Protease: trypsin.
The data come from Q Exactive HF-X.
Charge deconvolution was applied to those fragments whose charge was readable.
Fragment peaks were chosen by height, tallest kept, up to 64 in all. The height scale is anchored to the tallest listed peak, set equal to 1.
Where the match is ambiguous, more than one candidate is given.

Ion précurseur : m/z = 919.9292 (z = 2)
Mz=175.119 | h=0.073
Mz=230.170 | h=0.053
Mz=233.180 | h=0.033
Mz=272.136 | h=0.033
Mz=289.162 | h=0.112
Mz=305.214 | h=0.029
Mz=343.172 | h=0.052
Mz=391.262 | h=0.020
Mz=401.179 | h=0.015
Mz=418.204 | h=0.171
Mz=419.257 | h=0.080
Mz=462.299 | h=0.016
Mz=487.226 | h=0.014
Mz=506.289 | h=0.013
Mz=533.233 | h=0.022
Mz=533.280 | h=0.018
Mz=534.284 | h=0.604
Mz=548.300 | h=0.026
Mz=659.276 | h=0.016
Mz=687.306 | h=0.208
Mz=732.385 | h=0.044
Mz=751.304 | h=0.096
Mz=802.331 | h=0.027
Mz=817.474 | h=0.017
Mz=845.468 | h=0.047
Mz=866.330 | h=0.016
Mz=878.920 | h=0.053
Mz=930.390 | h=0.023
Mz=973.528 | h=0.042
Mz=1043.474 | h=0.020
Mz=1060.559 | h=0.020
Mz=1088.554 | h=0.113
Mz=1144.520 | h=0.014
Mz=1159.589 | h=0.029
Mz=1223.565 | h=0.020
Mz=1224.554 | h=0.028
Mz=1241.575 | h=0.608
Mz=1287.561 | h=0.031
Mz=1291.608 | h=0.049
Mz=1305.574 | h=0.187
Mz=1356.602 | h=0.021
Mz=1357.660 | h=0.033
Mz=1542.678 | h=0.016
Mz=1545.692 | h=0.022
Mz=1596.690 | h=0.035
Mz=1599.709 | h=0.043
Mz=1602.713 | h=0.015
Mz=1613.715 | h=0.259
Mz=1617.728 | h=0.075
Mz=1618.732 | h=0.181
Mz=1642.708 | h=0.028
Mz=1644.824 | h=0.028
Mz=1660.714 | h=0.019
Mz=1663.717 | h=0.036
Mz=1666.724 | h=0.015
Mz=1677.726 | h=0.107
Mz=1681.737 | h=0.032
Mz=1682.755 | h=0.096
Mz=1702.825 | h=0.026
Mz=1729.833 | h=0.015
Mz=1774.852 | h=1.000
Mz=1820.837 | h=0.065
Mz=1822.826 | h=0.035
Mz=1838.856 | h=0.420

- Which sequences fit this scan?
  [TMTpro]-NDPTLQDAM[Oxidation]DENR
Probability: 99%
Other candidates: nothing close

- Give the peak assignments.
  175.119 y1
272.136 y2-NH3
289.162 y2
305.214 cleaved tag
391.262 a1
401.179 y3-NH3
418.204 y3
419.257 b1
506.289 a2
533.233 y4
534.284 b2
687.306 y6-CH4SO
732.385 b4
751.304 y6
802.331 y7-CH4SO
817.474 a5
845.468 b5
866.330 y7
930.390 y8-CH4SO
973.528 b6
1043.474 y9-CH4SO
1060.559 a7
1088.554 b7
1144.520 y10-CH4SO
1159.589 b8
1241.575 y11-CH4SO
1287.561 y11-H2O
1305.574 y11
1356.602 y12-CH4SO
1357.660 b10-CH4SO
1838.856 prec

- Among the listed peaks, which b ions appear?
  b1, b2, b4, b5, b6, b7 and b8.

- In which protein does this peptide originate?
  Glycophorin-C (LOC103060783, A0A9F2KW16), residues 76 to 88.

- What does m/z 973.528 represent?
  You are looking at b6 at m/z 973.528, which corresponds to the first 6 residues (NDPTLQ), charge 1+.

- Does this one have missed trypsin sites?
  None.